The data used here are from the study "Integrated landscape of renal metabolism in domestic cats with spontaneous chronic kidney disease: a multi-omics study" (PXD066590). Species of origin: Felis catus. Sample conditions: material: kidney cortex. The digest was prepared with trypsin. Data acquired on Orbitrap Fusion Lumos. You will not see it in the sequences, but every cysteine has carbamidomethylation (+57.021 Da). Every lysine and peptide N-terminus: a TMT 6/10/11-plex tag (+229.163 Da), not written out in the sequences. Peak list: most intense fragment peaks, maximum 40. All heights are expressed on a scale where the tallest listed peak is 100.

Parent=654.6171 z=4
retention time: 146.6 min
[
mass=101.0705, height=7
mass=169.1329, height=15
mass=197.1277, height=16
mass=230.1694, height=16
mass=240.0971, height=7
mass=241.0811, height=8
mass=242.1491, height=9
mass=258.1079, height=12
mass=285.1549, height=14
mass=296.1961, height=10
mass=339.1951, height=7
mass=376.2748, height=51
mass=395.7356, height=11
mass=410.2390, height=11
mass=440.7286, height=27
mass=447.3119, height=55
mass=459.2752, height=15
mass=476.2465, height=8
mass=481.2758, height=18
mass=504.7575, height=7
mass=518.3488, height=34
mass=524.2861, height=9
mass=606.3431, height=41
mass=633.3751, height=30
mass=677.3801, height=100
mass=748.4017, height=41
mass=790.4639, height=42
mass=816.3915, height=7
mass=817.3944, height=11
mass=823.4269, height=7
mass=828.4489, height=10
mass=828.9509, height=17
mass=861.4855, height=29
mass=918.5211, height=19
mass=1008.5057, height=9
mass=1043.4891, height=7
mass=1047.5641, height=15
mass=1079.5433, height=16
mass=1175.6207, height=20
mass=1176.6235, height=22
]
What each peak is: 677.3801: b5 | 447.3119: y2 | 376.2748: y1 | 790.4639: b6 | 748.4017: y5 | 606.3431: b4 | 518.3488: y3 | 633.3751: y4 | 861.4855: y6 | 1176.6235: b9 iso1 | 1175.6207: b9 | 918.5211: b7 | 481.2758: internal PVVNA | 197.1277: internal PV | 230.1694: cleaved tag | 169.1329: internal PV-CO | 459.2752: b3 | 1047.5641: b8 | 285.1549: internal VNA | 258.1079: internal QE | 410.2390: internal PVVN | 296.1961: internal PVV | 242.1491: internal LQ | 101.0705: Q immonium | 240.0971: internal QE-H2O
Interpretation: ASAFALQEQPVVNAVIDDAAK
Assignment confidence: confident, 99%
Chemical formula: C111[13C]8H193N27[15N]2O36; Calculated mass: 2614.4372 Da; Precursor error: +0.8 ppm; Explained intensity: 80%; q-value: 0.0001; Source protein: Dihydrolipoyllysine-residue succinyltransferase component of 2-oxoglutarate dehydrogenase complex, mitochondrial (DLST, A0ABI8ACZ6); Location: 293-313; Neutral mass: 2614.439 Da; Order not fixed by the main ion series: A1-A3, P10-V15